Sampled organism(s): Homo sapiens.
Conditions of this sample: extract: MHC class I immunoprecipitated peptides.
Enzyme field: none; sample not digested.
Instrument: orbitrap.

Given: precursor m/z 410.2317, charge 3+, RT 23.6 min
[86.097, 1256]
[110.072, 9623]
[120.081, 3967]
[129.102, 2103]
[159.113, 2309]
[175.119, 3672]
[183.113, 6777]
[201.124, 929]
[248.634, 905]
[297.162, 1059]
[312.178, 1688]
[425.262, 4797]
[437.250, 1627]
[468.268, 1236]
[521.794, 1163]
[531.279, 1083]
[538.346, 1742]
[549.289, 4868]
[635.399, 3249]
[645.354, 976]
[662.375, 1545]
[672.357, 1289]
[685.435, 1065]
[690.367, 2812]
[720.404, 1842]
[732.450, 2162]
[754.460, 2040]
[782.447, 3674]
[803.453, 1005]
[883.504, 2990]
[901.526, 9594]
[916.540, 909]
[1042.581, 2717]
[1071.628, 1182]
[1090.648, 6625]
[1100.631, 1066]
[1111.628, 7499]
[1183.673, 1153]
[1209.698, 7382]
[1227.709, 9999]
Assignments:
175.12 → y1
437.25 → y3
312.18 → y5^2
720.40 → y6
1042.58 → y9
521.79 → y9^2
159.11 → a2
110.07 → H immonium
Proposed peptide: SVHGKPSVVYR (confidence 99%)
Calculated mass: 1227.6724 Da | Intensity explained: 20% | Cleavages seen: 5 of 10 | Protein: Protein RER1 (RER1, O15258) | Measured neutral mass: 1227.673 Da | Order not shown by the fragments: S1-V2, H3-K5, S7-V8, V9-Y10
Further peaks fit a co-eluting peptide: HTRTPPIIHR, charge 3, m/z 409.91; its peaks: y3 425.26, y4 538.35, y5 635.40, b6 690.37, y6 732.45, b7 803.45, b8 916.54, y9 1090.65